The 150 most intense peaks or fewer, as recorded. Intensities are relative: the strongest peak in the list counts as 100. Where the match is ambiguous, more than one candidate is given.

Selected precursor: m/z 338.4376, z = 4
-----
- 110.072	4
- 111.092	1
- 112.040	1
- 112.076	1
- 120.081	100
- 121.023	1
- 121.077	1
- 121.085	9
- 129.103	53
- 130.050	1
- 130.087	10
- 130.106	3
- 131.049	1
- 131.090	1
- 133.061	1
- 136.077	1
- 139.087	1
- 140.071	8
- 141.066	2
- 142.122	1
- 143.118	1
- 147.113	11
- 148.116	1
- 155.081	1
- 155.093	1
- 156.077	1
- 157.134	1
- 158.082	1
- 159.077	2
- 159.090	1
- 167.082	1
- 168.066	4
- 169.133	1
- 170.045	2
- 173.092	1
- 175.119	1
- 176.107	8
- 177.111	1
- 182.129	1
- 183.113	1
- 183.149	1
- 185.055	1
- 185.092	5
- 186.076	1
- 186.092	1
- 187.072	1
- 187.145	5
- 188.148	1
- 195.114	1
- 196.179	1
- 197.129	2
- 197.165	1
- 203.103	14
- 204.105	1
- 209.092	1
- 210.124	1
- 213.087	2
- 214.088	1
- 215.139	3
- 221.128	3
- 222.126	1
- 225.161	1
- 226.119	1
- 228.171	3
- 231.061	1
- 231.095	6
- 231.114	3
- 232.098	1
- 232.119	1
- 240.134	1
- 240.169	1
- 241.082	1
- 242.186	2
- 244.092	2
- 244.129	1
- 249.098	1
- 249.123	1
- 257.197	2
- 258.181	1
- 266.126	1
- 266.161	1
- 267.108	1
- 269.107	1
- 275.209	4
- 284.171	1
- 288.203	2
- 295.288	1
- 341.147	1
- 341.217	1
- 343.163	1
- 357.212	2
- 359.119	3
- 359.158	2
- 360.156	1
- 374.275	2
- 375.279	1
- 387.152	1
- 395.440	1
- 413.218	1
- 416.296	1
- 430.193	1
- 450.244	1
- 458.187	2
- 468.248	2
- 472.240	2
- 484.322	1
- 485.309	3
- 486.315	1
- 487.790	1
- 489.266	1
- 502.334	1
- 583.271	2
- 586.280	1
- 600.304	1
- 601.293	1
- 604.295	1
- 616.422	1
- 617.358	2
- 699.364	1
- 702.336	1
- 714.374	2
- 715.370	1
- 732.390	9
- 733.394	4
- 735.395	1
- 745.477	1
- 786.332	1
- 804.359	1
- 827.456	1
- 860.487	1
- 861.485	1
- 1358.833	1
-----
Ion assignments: 147.113 is y1, 275.209 is y2, 374.275 is y3, 502.334 is y4, 617.358 is y5, 732.390 is y6, 860.487 is y7, 249.123 is b2, 129.103 is y1-H2O, 130.087 is y1-NH3, 257.197 is y2-H2O, 258.181 is y2-NH3, 484.322 is y4-H2O, 485.309 is y4-NH3, 714.374 is y6-H2O, 231.114 is b2-H2O, 360.156 is b3-H2O, 221.128 is a2, 228.171 is internal-VK, 231.061 is internal-DD, 242.186 is internal-LK, 244.092 is internal-DQ, 244.129 is internal-KD, 343.163 is internal-DQV, 357.212 is internal-LKD, 359.119 is internal-DDQ, 359.158 is internal-KDD, 458.187 is internal-DDQV, 472.240 is internal-LKDD, 120.081 is F immonium, 121.085 is F immonium iso1, 130.106 is y1-H2O iso1, 131.090 is y1-NH3 iso1, 148.116 is y1 iso1, 232.119 is b2-H2O iso1, 375.279 is y3 iso1, 486.315 is y4-NH3 iso1, 715.370 is y6-H2O iso1, 733.394 is y6 iso1, 861.485 is y7 iso1
Possible sequences:
1. FTELKDDQVKK: secure, 99%
Theoretical neutral mass: 1349.7191 Da; Precursor error: +1.6 ppm; Intensity explained: 68%; Source protein: Hexokinase-1 (HK1, P19367); Species: Homo sapiens; Neutral mass: 1349.721 Da; Order not shown by the fragments: F1-T2, E3-L4

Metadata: Taxon: Homo sapiens. Spectra were acquired by HCD fragmentation.